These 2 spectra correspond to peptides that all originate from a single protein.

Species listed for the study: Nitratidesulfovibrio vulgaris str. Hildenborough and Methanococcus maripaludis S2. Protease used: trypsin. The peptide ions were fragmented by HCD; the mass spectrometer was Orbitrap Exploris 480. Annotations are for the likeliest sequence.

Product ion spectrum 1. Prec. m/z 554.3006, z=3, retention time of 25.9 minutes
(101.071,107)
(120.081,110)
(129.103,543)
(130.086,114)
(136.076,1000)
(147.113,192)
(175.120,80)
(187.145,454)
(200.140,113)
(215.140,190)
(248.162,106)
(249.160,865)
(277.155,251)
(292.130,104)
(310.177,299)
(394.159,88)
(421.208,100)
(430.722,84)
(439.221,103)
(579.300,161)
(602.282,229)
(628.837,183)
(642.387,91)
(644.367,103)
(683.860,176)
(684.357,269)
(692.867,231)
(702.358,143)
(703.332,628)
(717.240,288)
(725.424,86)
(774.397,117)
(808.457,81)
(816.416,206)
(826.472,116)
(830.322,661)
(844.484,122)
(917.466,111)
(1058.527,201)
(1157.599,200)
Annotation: y_1 (147.11), y_2 (248.16), y_8 (1058.53), y_9 (1157.60), y_9^2 (579.30), y_10^2 (628.84), y_11^2 (692.87), y_12^2 (774.40), b_2 (277.16), y_1-H2O (129.10), y_1-NH3 (130.09), y_11-H2O^2 (683.86), y_11-NH3^2 (684.36), a_2 (249.16), internal-YQ (292.13), internal-YET (394.16), immonium Q (101.07), immonium F (120.08), immonium Y (136.08)
Peptide matches:
- LYQVVNTFRYETK (confidence 0.90)
Probably co-isolated: TLKEIGTTLTYEYK [z=3] - b_2 (215.14), y_2 (310.18), y_3 (439.22), y_4 (602.28), b_6 (642.39), y_5 (703.33), y_6 (816.42), b_8 (844.48), y_7 (917.47)

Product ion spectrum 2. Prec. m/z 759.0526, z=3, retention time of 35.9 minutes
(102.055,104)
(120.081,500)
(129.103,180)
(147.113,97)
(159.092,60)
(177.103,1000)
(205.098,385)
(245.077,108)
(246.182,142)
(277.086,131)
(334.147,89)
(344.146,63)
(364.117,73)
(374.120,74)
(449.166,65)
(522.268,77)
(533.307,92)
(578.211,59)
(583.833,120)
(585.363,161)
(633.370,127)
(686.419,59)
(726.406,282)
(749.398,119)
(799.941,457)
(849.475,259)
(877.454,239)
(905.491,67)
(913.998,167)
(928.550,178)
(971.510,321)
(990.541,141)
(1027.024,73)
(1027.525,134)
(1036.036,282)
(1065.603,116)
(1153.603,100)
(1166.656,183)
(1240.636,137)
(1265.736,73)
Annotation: y_1 (147.11), y_2 (246.18), y_5 (585.36), y_9 (928.55), y_10 (1065.60), y_10^2 (533.31), y_11 (1166.66), y_11^2 (583.83), y_12 (1265.74), y_12^2 (633.37), y_13^2 (726.41), y_14^2 (799.94), y_15^2 (849.48), y_16^2 (914.00), y_17^2 (971.51), y_18^2 (1036.04), b_2 (205.10), b_4 (449.17), b_5 (578.21), y_1-H2O (129.10), y_16-NH3^2 (905.49), y_18-H2O^2 (1027.02), y_18-NH3^2 (1027.53), a_2 (177.10), internal-ED (245.08), internal-DEV (344.15), internal-EDE (374.12), immonium E (102.06), immonium F (120.08), immonium W (159.09)
Peptide matches:
- GFEDEVFWVTHGGKTPLEVK (confidence 0.99)
Probably co-isolated: M[Oxidation]ESYIQNLFAER [z=2] - b_2 (277.09), b_3 (364.12), y_4 (522.27), y_6 (749.40), y_7 (877.45), y_8 (990.54), y_9 (1153.60), y_10 (1240.64)

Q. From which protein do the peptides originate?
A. Proline--tRNA ligase (proS, Q6LZD3, Methanococcus maripaludis).

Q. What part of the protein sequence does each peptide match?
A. GFEDEVFWVTHGGKTPLEVK (76-95), LYQVVNTFRYETK (124-136).

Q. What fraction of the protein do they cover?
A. A total of 33 of 460 residues (7%).